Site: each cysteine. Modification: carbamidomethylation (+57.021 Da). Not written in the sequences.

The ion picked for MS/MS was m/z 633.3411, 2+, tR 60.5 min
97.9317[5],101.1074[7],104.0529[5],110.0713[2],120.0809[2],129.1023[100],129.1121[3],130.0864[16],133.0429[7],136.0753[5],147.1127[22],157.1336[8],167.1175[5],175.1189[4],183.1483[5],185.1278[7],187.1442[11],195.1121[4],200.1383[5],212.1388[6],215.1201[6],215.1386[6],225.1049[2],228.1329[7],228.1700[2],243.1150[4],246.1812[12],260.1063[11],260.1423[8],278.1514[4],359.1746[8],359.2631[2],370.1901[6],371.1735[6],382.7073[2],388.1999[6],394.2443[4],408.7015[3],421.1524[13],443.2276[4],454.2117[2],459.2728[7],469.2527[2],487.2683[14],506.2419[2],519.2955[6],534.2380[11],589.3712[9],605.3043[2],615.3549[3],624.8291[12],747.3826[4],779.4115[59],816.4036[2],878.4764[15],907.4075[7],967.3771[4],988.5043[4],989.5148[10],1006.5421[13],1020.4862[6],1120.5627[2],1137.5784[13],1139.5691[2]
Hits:
1. KMQVPYCIVK (very high)
Chemical formula: C57H96N14O14S2
Monoisotopic mass: 1264.6672 Da
Error: +0.4 ppm
Share of listed intensity explained: 77%
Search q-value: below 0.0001
Protein: 60S ribosomal protein L7a (NEMVEDRAFT_v1g236492, A7RN14)
Position in protein: 176-185
Organism: Nematostella vectensis
Observed mass: 1264.668 Da
Order not fixed by the main ion series: P5-Y6
Matched peaks:
mz,ion
129.1023,y1-18
779.4115,y6
147.1127,y1
130.0864,y1-17
878.4764,y7
487.2683,b4
1137.5784,y9
421.1524,internal PYC
1006.5421,y8
246.1812,y2
624.8291,prec-17(2+)
534.2380,internal PYCI
260.1063,internal MQ
989.5148,y8-17
359.1746,internal MQV
260.1423,b2
907.4075,b7
459.2728,a4
133.0429,Imm-C(cam)
101.1074,a1
228.1329,internal QV
519.2955,y4
371.1735,b3-17
370.1901,b3-18
388.1999,b3
200.1383,internal QV-28
136.0753,Imm-Y
104.0529,Imm-M
747.3826,b6
243.1150,b2-17
359.2631,y3
1120.5627,y9-17
454.2117,b7(2+)
469.2527,b4-18
228.1700,y2-18

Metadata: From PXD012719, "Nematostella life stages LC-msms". Taxon: Nematostella vectensis. Cleaved with trypsin. Mass spectrometer Q Exactive, fragmentation HCD.